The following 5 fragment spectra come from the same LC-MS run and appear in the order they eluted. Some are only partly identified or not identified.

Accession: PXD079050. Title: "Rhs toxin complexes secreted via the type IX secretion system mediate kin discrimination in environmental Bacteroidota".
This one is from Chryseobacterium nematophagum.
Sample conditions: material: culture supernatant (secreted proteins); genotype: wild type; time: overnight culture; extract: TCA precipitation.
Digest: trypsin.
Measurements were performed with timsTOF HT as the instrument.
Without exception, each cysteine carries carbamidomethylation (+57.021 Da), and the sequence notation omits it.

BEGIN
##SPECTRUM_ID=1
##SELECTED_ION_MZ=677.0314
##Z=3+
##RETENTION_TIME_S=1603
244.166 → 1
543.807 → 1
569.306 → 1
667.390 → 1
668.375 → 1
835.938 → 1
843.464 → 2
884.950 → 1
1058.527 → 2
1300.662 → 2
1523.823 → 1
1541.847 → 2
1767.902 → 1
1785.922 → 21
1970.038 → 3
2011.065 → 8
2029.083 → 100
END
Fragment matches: 244.17 y2 +PK, 843.46 y7, 569.31 b5, 668.38 b6 +V, 1058.53 b9 +FEN, 1300.66 b11 +KN, 1541.85 b13 +KI, 835.94 b14(2+) +E, 1785.92 b15 +N[Deamidated], 1523.82 b13-18, 1767.90 b15-18, 884.95 b15-17(2+), 2029.08 p
Possible identities:
1) RPTVN[Deamidated]VFENKNKIEN[Deamidated]PK (85%)

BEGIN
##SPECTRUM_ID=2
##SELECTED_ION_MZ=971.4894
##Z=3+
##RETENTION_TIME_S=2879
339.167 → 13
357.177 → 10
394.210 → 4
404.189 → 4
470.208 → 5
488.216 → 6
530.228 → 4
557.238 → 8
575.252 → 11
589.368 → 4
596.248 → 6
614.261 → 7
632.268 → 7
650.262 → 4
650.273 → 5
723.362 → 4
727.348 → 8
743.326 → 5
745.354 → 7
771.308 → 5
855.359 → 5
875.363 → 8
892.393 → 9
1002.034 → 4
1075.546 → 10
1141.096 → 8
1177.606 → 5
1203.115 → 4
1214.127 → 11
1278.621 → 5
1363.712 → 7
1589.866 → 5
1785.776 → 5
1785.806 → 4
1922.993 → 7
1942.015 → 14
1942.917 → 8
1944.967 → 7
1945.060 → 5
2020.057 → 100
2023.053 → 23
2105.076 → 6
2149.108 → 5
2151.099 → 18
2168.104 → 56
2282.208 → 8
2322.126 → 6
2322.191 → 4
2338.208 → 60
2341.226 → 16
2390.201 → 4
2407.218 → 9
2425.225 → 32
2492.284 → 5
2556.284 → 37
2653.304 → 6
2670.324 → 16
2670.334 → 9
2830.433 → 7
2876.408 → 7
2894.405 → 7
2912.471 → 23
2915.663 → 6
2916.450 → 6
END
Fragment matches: 589.37 y5, 1177.61 y10, 1363.71 y12 +SV, 1589.87 y14 +II, 2168.10 y19, 1141.10 y20(2+) +I, 2338.21 y21 +G, 2425.23 y22 +S, 2556.28 y23 +M, 1278.62 y23(2+), 2670.32 y24 +N, 357.18 b3 +EIN, 488.22 b4 +M, 575.25 b5 +S, 632.27 b6 +G, 745.35 b7 +I, 892.39 b8 +M[Oxidation], 1002.03 y18-18(2+), 2151.10 y19-17, 1075.55 y19-18(2+), 2407.22 y22-18, 2492.28 y23-64, 2653.30 y24-17, 339.17 b3-18, 470.21 b4-18, 557.24 b5-18, 614.26 b6-18, 727.35 b7-18, 875.36 b8-17
Possible identities:
1) EINMSGIM[Oxidation]PGNYIISVETQTQ[Deamidated]TVNKK (45%)
2) EINMSGIM[Oxidation]PGNYIISVETQ[Deamidated]TQTVNKK (40%)
Positional isomers that this scan does not fully resolve.

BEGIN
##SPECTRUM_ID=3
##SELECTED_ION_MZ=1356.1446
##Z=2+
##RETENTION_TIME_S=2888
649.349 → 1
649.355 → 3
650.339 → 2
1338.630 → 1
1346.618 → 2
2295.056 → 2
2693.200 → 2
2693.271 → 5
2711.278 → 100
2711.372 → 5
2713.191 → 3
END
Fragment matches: 649.35 y6, 1346.62 p-18(2+)
Possible identities:
1) FGTINNTSTGTAGYEDFTAISTNVTK as its M+1 isotope (20%)
2) FGTIN[Deamidated]NTSTGTAGYEDFTAISTNVTK (10%)
3) FGTINN[Deamidated]TSTGTAGYEDFTAISTNVTK (10%)
4) FGTINNTSTGTAGYEDFTAISTN[Deamidated]VTK (10%)

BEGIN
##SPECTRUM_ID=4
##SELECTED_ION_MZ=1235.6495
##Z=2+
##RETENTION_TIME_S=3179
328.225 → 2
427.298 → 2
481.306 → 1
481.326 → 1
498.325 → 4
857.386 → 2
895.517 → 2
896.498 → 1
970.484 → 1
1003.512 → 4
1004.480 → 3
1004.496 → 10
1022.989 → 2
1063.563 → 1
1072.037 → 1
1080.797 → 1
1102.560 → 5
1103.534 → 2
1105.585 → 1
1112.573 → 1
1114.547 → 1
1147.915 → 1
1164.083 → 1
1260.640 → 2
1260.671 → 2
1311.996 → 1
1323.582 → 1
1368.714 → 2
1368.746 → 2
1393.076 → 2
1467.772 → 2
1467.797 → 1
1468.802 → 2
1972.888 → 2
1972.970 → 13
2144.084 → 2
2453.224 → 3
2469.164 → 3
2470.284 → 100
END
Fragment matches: 1003.51 y8, 1102.56 y9 +V, 1972.97 y18, 1072.04 y20(2+) +VA, 328.23 b3 +TLI, 427.30 b4 +V, 498.33 b5 +A, 896.50 b9, 1368.71 b14, 1467.80 b15 +V, 2470.28 p, 1468.80 b15 iso1
Possible identities:
1) TLIVAPQ[Deamidated]TAGCVGVVPMQCLQVK (55%)

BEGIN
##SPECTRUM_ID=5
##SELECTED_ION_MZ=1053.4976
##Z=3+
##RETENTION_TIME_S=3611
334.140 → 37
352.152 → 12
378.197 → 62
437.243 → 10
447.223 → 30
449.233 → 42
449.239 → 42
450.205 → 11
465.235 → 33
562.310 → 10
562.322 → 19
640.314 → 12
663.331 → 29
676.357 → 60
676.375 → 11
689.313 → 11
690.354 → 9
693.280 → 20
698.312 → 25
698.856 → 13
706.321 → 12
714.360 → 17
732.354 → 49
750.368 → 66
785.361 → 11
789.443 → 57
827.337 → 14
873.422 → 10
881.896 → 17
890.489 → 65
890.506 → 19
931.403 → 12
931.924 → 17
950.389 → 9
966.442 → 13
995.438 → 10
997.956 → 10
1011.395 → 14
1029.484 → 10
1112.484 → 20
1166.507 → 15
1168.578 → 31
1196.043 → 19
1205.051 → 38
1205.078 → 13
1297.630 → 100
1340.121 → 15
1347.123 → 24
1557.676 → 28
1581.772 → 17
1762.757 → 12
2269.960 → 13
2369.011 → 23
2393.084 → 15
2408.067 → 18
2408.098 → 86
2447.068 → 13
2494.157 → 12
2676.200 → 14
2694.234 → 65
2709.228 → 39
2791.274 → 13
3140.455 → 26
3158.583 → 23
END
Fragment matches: 378.20 y4, 449.23 y5 +A, 562.32 y6 +I, 676.36 y7 +N, 789.44 y8 +I, 890.49 y9 +T, 1168.58 y11 +DY, 1297.63 y12 +E, 698.86 y13(2+) +V, 1581.77 y15 +GQ, 2408.10 y22, 1347.12 y25(2+) +PTS, 352.15 b3 +YST, 465.24 b4 +L, 663.33 b6 +PT, 750.37 b7 +S, 2369.01 b21, 2709.23 b24 +INI, 437.24 y9-17(2+), 640.31 y12-18(2+), 1196.04 y22-17(2+), 2676.20 y25-17, 334.14 b3-18, 447.22 b4-18, 732.35 b7-18
Possible identities:
1) YSTLPTSPCGTFTYGQVEDYTINIASSGK as its M+1 isotope (35%)
2) YSTLPTSPCGTFTYGQ[Deamidated]VEDYTINIASSGK (5%)
Deamidation and a 13C precursor both add about 1 Da.